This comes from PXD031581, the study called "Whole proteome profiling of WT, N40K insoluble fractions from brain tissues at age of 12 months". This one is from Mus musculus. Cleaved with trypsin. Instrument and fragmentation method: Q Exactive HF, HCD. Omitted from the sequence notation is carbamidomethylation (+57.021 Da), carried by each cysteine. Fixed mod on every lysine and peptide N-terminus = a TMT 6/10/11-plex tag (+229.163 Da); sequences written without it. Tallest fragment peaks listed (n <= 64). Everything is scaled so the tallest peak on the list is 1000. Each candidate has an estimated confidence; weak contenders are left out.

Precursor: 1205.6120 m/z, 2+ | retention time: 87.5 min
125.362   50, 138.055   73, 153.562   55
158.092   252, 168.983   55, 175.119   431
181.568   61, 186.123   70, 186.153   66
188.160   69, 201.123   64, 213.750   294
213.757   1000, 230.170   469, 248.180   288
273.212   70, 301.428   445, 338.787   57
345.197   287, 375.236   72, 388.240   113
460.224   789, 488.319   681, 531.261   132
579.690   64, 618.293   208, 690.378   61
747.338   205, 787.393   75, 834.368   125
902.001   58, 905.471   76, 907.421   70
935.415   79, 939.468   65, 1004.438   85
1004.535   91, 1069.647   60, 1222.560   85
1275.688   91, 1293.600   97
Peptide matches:
1) DDASESTSLSALVTNSDLSLR, probability 99%
Calculated mass: 2409.2074 Da
Precursor error: +0.9 ppm
Share of listed intensity explained: 60%
Backbone bonds with an ion: 16 of 20
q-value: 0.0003
Taxon: Mus musculus
Order not shown by the fragments: S8-L9, T14-N15, S16-D17, S19-L20
Annotation:
ion	m/z
b2+	460.22
y4+	488.32
tag ion	230.17
y1+	175.12
b1+	345.20
y1-NH3+	158.09
b4+	618.29
b5+	747.34
b3+	531.26
b6+	834.37
b11+	1293.60
y9+	1004.54
y12+	1275.69
b8-H2O+	1004.44
b10+	1222.56
b7+	935.42
y8+	905.47
y7-NH3+	787.39
y3+	375.24
a7+	907.42
int(SL)	201.12
y6+	690.38